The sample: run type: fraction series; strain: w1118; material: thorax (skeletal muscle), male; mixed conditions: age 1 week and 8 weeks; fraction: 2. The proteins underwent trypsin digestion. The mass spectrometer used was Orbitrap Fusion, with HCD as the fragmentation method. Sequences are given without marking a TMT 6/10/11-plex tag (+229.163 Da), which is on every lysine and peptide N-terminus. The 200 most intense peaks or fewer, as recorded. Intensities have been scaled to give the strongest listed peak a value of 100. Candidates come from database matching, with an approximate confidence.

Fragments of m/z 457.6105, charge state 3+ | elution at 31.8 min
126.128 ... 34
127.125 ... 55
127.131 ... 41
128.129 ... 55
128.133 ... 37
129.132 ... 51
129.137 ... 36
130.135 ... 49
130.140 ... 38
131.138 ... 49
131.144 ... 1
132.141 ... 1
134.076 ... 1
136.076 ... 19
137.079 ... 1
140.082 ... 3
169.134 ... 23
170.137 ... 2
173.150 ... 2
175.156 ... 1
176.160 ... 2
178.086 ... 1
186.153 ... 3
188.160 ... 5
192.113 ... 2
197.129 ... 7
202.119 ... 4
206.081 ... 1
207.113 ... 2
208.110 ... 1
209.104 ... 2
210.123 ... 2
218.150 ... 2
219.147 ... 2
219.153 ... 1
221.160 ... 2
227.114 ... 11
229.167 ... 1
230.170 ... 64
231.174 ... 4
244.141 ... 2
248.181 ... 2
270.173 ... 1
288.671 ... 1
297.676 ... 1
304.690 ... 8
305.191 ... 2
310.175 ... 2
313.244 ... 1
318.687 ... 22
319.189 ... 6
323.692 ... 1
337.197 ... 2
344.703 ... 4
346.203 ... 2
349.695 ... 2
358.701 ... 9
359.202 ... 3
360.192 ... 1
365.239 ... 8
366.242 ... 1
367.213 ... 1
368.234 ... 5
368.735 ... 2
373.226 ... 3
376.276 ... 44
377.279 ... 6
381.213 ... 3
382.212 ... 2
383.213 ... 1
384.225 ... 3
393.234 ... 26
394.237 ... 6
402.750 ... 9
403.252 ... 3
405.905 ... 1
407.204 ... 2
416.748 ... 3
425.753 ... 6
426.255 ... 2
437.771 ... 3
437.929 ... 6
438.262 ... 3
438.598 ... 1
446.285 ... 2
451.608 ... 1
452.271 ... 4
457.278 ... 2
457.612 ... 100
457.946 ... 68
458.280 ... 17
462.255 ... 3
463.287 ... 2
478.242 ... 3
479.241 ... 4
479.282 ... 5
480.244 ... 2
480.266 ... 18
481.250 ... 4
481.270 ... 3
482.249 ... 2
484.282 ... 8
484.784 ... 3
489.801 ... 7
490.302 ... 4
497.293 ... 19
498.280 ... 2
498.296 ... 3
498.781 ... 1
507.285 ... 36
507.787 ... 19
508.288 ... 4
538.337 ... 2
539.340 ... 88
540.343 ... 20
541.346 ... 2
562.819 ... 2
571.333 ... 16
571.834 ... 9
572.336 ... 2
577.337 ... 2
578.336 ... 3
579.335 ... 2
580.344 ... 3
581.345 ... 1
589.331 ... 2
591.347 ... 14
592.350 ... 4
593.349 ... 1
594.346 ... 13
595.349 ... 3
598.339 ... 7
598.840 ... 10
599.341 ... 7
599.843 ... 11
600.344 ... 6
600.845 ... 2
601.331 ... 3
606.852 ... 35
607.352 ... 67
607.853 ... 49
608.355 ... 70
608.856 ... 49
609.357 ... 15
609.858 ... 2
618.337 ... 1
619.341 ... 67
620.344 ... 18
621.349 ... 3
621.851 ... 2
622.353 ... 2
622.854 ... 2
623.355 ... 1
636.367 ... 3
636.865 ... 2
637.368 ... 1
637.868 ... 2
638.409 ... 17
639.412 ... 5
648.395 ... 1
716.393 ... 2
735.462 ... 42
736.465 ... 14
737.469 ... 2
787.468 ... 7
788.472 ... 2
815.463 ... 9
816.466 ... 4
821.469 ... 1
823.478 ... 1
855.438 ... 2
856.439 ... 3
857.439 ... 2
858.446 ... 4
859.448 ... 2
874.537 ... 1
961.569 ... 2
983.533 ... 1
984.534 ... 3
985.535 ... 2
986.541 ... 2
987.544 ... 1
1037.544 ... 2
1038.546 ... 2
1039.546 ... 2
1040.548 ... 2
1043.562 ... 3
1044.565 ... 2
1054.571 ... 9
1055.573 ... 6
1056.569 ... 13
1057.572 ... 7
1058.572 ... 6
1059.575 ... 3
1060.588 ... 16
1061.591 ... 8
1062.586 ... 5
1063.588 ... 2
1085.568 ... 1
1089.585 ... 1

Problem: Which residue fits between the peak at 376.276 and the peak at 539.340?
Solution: Spacing 163.064 -> tyrosine (Y), residue mass 163.063.

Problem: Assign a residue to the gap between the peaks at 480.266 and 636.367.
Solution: The interval measures 156.101 and matches arginine (R), residue mass 156.101.

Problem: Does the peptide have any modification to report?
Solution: No, nothing to report.

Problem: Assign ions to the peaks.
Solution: 376.276 y_1 +K, 539.340 y_2 +Y, 270.173 y_2++, 638.409 y_3 +V, 735.462 y_4 +P, 368.234 y_4++, 446.285 y_5++ +R, 489.801 y_6++ +S, 393.234 b_1 +Y, 480.266 b_2 +S, 636.367 b_3 +R, 318.687 b_3++, 367.213 b_4++ +P, 416.748 b_5++ +V, 498.280 b_6++ +Y, 874.537 y_5-NH3, 437.771 y_5-NH3++, 961.569 y_6-NH3, 462.255 b_2-H2O, 619.341 b_3-NH3, 310.175 b_3-NH3++, 716.393 b_4-NH3, 358.701 b_4-NH3++, 815.463 b_5-NH3, 365.239 a_1, 452.271 a_2, 451.608 precursor-H2O+++, 457.612 precursor+++, 360.192 int. PVY, 136.076 imm Y, 230.170 tag ion, 126.128 tag reporter, 127.125 tag reporter, 127.131 tag reporter, 128.129 tag reporter, 128.133 tag reporter, 129.132 tag reporter, 129.137 tag reporter, 130.135 tag reporter, 130.140 tag reporter, 131.138 tag reporter, 131.144 tag reporter, 132.141 tag reporter iso1, 137.079 imm Y iso1, 231.174 tag ion iso1, 319.189 b_3++ iso1, 359.202 b_4-NH3++ iso1, 366.242 a_1 iso1, 368.735 y_4++ iso1, 377.279 y_1 iso1, 394.237 b_1 iso1, 457.946 precursor+++ iso1, 458.280 precursor+++ iso2, 481.270 b_2 iso1, 490.302 y_6++ iso1, 498.781 b_6++ iso1, 540.343 y_2 iso1, 541.346 y_2 iso2, 620.344 b_3-NH3 iso1, 621.349 b_3-NH3 iso2, 622.353 b_3-NH3 iso3, 637.368 b_3 iso1, 639.412 y_3 iso1, 736.465 y_4 iso1, 737.469 y_4 iso2, 816.466 b_5-NH3 iso1

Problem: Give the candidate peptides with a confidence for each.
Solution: YSRPVYK [firm, 99%]

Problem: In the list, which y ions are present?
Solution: y1, y2, y3, y4, y5 and y6.